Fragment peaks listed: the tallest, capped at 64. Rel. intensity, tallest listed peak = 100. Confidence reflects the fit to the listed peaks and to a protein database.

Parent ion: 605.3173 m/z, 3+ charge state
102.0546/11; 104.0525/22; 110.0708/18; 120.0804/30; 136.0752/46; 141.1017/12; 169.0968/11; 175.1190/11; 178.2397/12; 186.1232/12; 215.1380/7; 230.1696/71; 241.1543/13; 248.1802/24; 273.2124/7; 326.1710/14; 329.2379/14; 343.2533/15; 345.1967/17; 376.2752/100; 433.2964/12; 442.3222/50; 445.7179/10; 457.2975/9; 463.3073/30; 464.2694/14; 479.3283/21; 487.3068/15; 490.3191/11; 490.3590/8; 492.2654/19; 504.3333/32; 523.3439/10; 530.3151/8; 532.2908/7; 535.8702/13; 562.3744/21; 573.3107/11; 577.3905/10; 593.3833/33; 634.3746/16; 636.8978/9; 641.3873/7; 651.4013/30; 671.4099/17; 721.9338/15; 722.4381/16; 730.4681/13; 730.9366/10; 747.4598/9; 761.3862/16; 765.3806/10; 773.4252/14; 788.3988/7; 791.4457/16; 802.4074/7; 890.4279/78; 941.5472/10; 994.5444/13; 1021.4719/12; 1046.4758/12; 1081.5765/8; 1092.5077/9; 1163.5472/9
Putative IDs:
* [TMT6plex]-DLSSEEMAAFQK[TMT6plex] (99%)
Modified residues: a TMT 6/10/11-plex tag on the N-terminus and a TMT 6/10/11-plex tag on K12
Chemical formula: C73[13C]8H130N16[15N]2O26S
Calculated mass: 1812.9333 Da
Error: -1.8 ppm
Intensity explained: 41%
Species: Felis catus
Measured neutral mass: 1812.930 Da
Marked peaks: 102.0546 (immonium E), 104.0525 (immonium M), 120.0804 (immonium F), 230.1696 (cleaved tag), 345.1967 (b1), 376.2752 (y1), 487.3068 (y2-NH3), 504.3333 (y2), 634.3746 (y3-NH3), 651.4013 (y3), 722.4381 (y4), 761.3862 (b5), 890.4279 (b6), 1021.4719 (b7), 1092.5077 (b8), 1163.5472 (b9)

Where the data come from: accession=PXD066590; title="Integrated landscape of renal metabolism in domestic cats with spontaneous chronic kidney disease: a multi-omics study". Organism: Felis catus. Recorded for this sample: material: kidney cortex. The enzyme used for digestion was trypsin. Tandem mass spectra were obtained on Orbitrap Fusion Lumos.